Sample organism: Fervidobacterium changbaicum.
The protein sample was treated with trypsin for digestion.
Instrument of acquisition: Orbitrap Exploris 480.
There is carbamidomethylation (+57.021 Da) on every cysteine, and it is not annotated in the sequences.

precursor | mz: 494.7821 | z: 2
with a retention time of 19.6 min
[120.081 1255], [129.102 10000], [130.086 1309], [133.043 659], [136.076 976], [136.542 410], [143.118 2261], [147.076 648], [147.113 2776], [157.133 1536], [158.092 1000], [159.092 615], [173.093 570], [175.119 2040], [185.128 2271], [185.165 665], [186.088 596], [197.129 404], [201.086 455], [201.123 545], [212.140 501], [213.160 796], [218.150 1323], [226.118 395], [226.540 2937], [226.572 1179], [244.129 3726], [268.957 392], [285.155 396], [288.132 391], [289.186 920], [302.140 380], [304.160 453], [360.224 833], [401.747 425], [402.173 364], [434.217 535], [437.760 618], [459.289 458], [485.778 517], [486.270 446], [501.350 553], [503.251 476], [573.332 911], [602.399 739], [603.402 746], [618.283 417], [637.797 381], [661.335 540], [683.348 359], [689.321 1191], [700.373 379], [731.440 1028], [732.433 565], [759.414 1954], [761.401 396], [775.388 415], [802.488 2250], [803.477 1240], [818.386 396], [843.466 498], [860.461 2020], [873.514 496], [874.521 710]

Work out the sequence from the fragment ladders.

Precursor record: m/z 494.7821 | charge 2+ | neutral mass 987.550 Da.

y ladder, read from the C-terminal end, beginning with water plus a proton (19.018):
y1 147.113: +128.095 = K
y2 218.150: +71.037 = A
y3 289.186: +71.036 = A
y4 360.224: +71.038 = A
y5 459.289: +99.065 = V
y6 573.332: +114.043 = N
y7 759.414: +186.082 = W
y8 860.461: +101.047 = T
From the last y ion to the intact peptide (MH+): 128.10 = K

It matches KTWNVAAAK, which is 987.550 Da by calculation.

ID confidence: 0.99
Explained peaks: 129.10 y1-H2O, 130.09 y1-NH3, 147.11 y1, 159.09 Imm-W, 201.12 y2-NH3, 212.14 b2-H2O, 218.15 y2, 285.16 internal NVA, 289.19 y3, 360.22 y4, 459.29 y5, 485.78 prec-H2O^2, 486.27 prec-NH3^2, 573.33 y6, 683.35 b6-NH3, 700.37 b6, 759.41 y7, 860.46 y8